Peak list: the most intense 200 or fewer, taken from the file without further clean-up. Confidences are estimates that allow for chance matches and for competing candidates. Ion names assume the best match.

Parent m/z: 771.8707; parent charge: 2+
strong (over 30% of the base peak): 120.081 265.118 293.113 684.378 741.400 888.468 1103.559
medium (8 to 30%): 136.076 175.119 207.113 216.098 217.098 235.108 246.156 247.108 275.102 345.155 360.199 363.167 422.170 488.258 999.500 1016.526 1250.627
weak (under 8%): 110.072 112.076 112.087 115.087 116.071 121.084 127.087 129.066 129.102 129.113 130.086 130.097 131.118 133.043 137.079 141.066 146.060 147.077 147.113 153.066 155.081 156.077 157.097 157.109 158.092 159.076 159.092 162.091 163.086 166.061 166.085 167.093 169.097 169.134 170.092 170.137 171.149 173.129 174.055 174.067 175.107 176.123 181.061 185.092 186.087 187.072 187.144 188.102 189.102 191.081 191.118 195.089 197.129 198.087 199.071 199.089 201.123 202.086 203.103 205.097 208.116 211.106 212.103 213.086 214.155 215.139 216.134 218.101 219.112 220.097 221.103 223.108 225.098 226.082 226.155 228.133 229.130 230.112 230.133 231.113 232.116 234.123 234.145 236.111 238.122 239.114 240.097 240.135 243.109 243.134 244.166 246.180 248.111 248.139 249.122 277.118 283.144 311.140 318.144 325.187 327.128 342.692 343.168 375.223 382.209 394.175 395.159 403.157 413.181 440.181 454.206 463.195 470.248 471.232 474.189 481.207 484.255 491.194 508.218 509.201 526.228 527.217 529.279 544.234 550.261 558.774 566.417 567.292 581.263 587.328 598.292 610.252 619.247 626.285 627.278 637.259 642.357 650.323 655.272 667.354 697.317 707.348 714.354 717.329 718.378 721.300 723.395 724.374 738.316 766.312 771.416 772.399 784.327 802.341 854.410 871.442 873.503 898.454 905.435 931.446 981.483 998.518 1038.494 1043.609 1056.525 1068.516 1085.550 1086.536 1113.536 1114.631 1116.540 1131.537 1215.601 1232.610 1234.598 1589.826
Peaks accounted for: 120.081 imm F, 741.400 y7, 888.468 y8, 265.118 a2, 293.113 b2, 684.378 y6, 1103.559 y10, 1016.526 y9, 488.258 y4, 136.076 imm Y, 175.119 y1, 216.098 SQ internal, 275.102 b2-H2O, 1250.627 y11, 235.108 FS internal, 360.199 y3, 422.170 b3-H2O, 217.098 FS-H2O internal, 363.167 FSQ internal, 207.113 FS-CO internal, 999.500 y9-NH3, 246.156 y2, 345.155 FSQ-H2O internal, 724.374 y7-NH3, 440.181 b3, 509.201 b4-H2O, 121.084 imm F M+1, 283.144 YF-CO internal, 169.134 PV-CO internal, 1086.536 y10-NH3, 871.442 y8-NH3, 471.232 y4-NH3, 198.087 SQ-H2O internal, 667.354 y6-NH3, 342.692 y6^2, 311.140 YF internal, 325.187 PVQ internal, 587.328 y5, 158.092 y1-NH3, 155.081 GP internal, 637.259 b5-H2O, 382.209 GPVQ internal, 236.111 FS internal M+1, 784.327 b6-H2O, 197.129 PV internal, 527.217 b4, 243.109 QN internal, 526.228 YFSQ internal, 1232.610 y11-H2O, 470.248 y4-H2O, 655.272 b5, 112.087 imm R-NH3, 208.116 FS-CO internal M+1, 137.079 imm Y M+1, 127.087 GP-CO internal, 218.101 FS-H2O internal M+1, 229.130 y2-NH3, 1085.550 y10-H2O, 205.097 FG internal, 186.087 NA internal, 627.278 a5, 176.123 y1 M+1, 228.133 VQ internal, 707.348 y12^2, 188.102 SQ-CO internal, 157.109 y1-H2O, 802.341 b6, 170.137 PV-CO internal M+1, 129.113 imm R, 199.089 SQ-H2O internal M+1
Proposed peptide: EYFSQFGPVQNAR (confidence 99%)
PTMs: none | Molecular formula: C70H99N19O21 | Cleavages seen: 12 of 12

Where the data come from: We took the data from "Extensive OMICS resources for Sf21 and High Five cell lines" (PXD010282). Species in the dataset: Spodoptera frugiperda and Trichoplusia ni. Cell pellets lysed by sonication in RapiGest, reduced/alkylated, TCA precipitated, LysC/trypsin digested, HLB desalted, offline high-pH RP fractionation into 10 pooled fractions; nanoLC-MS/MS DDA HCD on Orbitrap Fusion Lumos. Recorded for this sample: strain: Sf21; material: cells; extract: tryptic peptides, high pH reversed-phase prefractionated; method: MaxQuant Andromeda peak list, HCD FTMS. Protein cleavage by trypsin. Processing: isotope clusters collapsed and converted to charge 1; other peaks left as measured.